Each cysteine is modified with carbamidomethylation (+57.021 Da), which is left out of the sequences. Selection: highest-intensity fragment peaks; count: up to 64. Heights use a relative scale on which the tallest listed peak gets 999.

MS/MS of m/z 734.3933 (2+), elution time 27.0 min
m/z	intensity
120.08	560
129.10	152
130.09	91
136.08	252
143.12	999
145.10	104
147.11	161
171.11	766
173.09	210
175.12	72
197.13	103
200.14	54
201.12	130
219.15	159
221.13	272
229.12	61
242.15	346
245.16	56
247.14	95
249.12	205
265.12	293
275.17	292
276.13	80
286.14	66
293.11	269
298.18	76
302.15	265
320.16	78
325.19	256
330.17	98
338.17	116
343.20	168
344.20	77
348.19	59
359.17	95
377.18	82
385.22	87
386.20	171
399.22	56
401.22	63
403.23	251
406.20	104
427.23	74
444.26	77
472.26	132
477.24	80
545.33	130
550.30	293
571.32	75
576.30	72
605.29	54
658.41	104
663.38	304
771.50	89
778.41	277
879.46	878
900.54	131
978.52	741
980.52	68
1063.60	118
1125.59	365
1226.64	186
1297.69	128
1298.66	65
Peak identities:
| m/z | ion |
|---|---|
| 143.12 | a2 |
| 879.46 | y8 |
| 171.11 | b2 |
| 978.52 | y9 |
| 120.08 | imm F |
| 1125.59 | y10 |
| 242.15 | b3 |
| 663.38 | y6 |
| 550.30 | y5 |
| 275.17 | y3 |
| 778.41 | y7 |
| 221.13 | int. TF-CO |
| 302.15 | int. ATF-H2O |
| 325.19 | b4-H2O |
| 403.23 | y4 |
| 173.09 | int. AT |
| 249.12 | int. TF |
| 1226.64 | y11 |
| 386.20 | y4-NH3 |
| 343.20 | b4 |
| 147.11 | y1 |
| 219.15 | int. FV-CO |
| 129.10 | y1-H2O |
| 472.26 | b5-H2O |
| 201.12 | y2-NH3 |
| 1297.69 | y12 |
| 145.10 | int. AT-CO |
| 330.17 | int. TDL |
| 247.14 | int. FV |
| 130.09 | y1-NH3 |
| 385.22 | y4-H2O |
| 477.24 | int. TDLF |
| 276.13 | int. FQ |
| 320.16 | int. ATF |
| 571.32 | b6-H2O |
| 229.12 | int. DL |
| 348.19 | int. TFV |
| 200.14 | y2-H2O |
Candidates, best first: {"GIATFVTDLFQGAK": "99%"}
Modified residues: none
Monoisotopic mass: 1466.7769 Da
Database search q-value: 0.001
Measured neutral mass: 1466.772 Da
Residues whose order the peaks leave open: G1-I2, G12-A13

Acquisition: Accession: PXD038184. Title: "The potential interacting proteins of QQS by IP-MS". Sample origin: Arabidopsis thaliana. Recorded for this sample: material: anthers; time: flower stage 12-15; extract: immunoprecipitate. Proteolysis was carried out with trypsin. Mass spectrometer LTQ, fragmentation HCD.